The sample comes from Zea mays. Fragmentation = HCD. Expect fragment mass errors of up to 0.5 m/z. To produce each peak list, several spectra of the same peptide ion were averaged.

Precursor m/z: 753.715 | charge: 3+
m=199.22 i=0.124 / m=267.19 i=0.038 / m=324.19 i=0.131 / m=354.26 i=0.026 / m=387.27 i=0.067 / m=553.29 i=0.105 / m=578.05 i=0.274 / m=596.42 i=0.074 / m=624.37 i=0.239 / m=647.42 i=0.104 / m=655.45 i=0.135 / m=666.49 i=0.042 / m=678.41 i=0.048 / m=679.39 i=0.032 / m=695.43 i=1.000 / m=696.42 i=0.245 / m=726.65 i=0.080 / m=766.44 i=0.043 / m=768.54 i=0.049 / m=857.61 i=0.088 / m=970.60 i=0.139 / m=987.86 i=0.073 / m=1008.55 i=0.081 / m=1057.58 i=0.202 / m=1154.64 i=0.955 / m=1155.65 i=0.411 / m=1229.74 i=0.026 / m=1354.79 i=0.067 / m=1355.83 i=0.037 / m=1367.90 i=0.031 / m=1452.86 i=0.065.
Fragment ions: y(5) 655.45 | y(6) +L 768.54 | y(8) +DS 970.60 | y(9) +S 1057.58 | y(10) +P 1154.64 | y(10)++ 578.05 | y(12) +SL 1354.79 | y(13)++ +P 726.65 | b(3) +DAH 324.19 | b(6) +AGT 553.29 | b(7) +A 624.37 | b(8) +A 695.43 | a(7) 596.42 | b(8) M+1 696.42 | y(10) M+1 1155.65 | y(12) M+1 1355.83
Likeliest peptide: DAHAGTAAIPSLPSDSLFFVDK (confident)
Mods: none; Formula: C102H155N25O33; Intensity explained: 82%; Bonds covered: 11 of 21; Stretches of unproven order: D1-H3, A4-T6, S11-L12, D15-S16, F18-K22